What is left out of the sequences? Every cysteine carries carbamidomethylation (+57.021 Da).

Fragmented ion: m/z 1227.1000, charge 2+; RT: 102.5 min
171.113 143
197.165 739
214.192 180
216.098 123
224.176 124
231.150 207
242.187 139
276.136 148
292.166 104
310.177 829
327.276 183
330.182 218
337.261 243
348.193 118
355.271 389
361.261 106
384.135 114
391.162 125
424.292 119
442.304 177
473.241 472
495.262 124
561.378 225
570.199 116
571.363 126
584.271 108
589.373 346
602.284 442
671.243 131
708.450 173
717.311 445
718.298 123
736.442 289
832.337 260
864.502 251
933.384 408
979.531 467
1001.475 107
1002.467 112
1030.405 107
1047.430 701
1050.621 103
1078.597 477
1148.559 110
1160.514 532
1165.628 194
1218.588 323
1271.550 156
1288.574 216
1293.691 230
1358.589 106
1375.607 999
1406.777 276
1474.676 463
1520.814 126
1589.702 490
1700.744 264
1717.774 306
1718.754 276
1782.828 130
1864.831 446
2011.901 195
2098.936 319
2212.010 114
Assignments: a2 = 214.192 | int. SQ = 216.098 | b2-H2O = 224.176 | b2 = 242.187 | int. FQ = 276.136 | y2-H2O = 292.166 | y2 = 310.177 | a3 = 327.276 | int. LSF-H2O = 330.182 | b3-H2O = 337.261 | int. LSF = 348.193 | b3 = 355.271 | int. FQD = 391.162 | b4-H2O = 424.292 | b4 = 442.304 | y3 = 473.241 | int. LSFF = 495.262 | a5 = 561.378 | b5-H2O = 571.363 | y4-H2O = 584.271 | b5 = 589.373 | y4 = 602.284 | a6 = 708.450 | y5 = 717.311 | b6 = 736.442 | y6 = 832.337 | b7 = 864.502 | y7 = 933.384 | b8 = 979.531 | y8-NH3 = 1030.405 | y8 = 1047.430 | b9 = 1078.597 | y9 = 1160.514 | b10 = 1165.628 | precursor-NH3^2 = 1218.588 | y10-NH3 = 1271.550 | y10 = 1288.574 | b11 = 1293.691 | y11-NH3 = 1358.589 | y11 = 1375.607 | b12 = 1406.777 | y12 = 1474.676 | b13 = 1520.814 | y13 = 1589.702 | y14-NH3 = 1700.744 | y14 = 1717.774 | y15 = 1864.831 | y16 = 2011.901 | y17 = 2098.936 | y18 = 2212.010
Proposed sequence: KILSFFQDVSQLNTDDEYYK, probability 99%
Mods: none
Molecular formula: C112H165N25O37
Error: +2.3 ppm
Bonds covered: 17 of 19
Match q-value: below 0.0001
Precursor neutral mass: 2452.185 Da
Order taken from the database: K1-I2, Y19-K20

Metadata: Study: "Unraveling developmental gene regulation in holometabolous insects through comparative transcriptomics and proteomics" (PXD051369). The analysed material came from Bombyx mori. Protease for the digest: trypsin. The fragmentation method was HCD, and the measurements were made on Orbitrap Exploris 480.